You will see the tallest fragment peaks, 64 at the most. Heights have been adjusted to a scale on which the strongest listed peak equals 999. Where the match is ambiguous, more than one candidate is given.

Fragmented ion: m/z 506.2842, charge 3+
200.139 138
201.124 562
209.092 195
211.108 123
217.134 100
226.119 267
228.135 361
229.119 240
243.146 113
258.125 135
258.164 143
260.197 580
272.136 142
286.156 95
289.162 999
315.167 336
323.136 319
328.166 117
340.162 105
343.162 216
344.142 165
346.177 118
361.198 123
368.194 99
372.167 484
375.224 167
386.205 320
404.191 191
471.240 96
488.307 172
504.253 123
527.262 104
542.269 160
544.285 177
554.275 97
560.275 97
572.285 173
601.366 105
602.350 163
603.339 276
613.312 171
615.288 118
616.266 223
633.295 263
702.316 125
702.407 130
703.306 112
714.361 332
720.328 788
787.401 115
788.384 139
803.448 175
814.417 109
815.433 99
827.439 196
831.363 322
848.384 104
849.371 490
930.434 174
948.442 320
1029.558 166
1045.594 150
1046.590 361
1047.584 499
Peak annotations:
m/z 200.14: a_2
m/z 211.11: b_2-NH3
m/z 228.14: b_2
m/z 260.20: y_2
m/z 328.17: internal PFT-H2O
m/z 346.18: internal PFT
m/z 375.22: y_3
m/z 488.31: y_4
m/z 560.28: internal PFTVN[Deamidated]
m/z 603.34: y_5
m/z 702.41: y_6
m/z 803.45: y_7
m/z 815.43: b_7
m/z 1029.56: y_9-H2O
m/z 1047.58: y_9
ID: LNNKPFTVN[Deamidated]IDIK 98%
Monoisotopic mass: 1515.8297 Da
Mass error: +0.7 ppm
Matched intensity: 22%
Bonds covered: 8 of 12
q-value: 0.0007
Taxon: Galleria mellonella
Neutral mass: 1515.831 Da
Order taken from the database: L1-N2, N3-K4, P5-F6, I12-K13

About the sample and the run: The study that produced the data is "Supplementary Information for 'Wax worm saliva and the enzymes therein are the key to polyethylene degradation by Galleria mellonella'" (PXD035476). Sample origin: Galleria mellonella. Protease used: trypsin. Note that the instrument was Q Exactive HF.